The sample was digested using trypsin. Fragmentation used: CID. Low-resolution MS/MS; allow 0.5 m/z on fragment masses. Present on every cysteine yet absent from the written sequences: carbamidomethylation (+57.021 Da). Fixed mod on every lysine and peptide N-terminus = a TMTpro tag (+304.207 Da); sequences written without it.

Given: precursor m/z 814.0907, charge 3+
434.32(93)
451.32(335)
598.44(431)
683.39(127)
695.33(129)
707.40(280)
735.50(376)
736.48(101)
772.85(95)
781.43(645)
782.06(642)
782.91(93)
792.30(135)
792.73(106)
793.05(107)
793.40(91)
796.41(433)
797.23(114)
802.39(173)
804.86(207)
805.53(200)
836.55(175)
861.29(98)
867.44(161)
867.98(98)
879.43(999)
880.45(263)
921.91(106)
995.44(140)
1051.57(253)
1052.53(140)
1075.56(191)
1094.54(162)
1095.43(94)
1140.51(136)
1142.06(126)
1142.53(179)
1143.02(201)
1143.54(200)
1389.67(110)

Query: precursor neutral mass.
2439.250 Da, calculated as (m/z − 1.00728) × 3.

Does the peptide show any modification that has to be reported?
No, none.

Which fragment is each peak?
ion	m/z
b6	879.43
y11^2+	781.43
y2	598.44
y3	735.50
y1	451.32
b4	707.40
b6 M+1	880.45
y6	1051.57
b8	1075.56
y4	836.55
y13^2+	867.44
y6 M+1	1052.53
b11^2+	695.33
y9^2+	683.39
b11	1389.67
b15^2+	921.91
y3 M+1	736.48
b1	434.32

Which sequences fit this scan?
ETGDGDPVSNISQTHFK
Posterior probability: 0.99

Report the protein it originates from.
Protein PRR14L (PRR14L, Q5THK1), residues 1362 to 1378.